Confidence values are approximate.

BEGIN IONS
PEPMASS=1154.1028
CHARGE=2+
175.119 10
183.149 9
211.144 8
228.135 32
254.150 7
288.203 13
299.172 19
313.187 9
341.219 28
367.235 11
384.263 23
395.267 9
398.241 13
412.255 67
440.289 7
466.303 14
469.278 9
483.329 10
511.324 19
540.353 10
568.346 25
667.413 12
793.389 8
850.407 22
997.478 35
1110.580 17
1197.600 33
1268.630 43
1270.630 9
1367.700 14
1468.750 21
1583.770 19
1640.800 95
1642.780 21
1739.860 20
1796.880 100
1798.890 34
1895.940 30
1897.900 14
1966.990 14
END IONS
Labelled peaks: {"y18": 1796.88, "y16": 1640.80, "b5": 412.26, "y12": 1268.63, "y9": 997.48, "y11": 1197.60, "b3": 228.14, "y19": 1895.94, "b4": 341.22, "b7": 568.35, "a5": 384.26, "y8": 850.41, "y14": 1468.75, "y17": 1739.86, "b6": 511.32, "y15": 1583.77, "y13": 1367.70, "y20": 1966.99, "y2": 288.20, "b8": 667.41, "y1": 175.12, "a6": 483.33, "a7": 540.35, "internal VGVG": 313.19, "y7": 793.39}
Best match: AGVLAVGVGDTVASIFGSTMGEIR (prob. 0.99)
Modifications: none | Chemical formula: C100H167N27O33S | Backbone bonds with an ion: 16 of 23 | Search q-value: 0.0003 | Source protein: Dolichol kinase (Dolk, Q8R2Y3) | Protein positions: 438-461 | Neutral mass: 2306.191 Da | Termini: one end was not made by the enzyme

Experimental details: Species of origin: Mus musculus. Experimental condition: material: brain. enzyme=trypsin. Analysis was carried out on Q Exactive.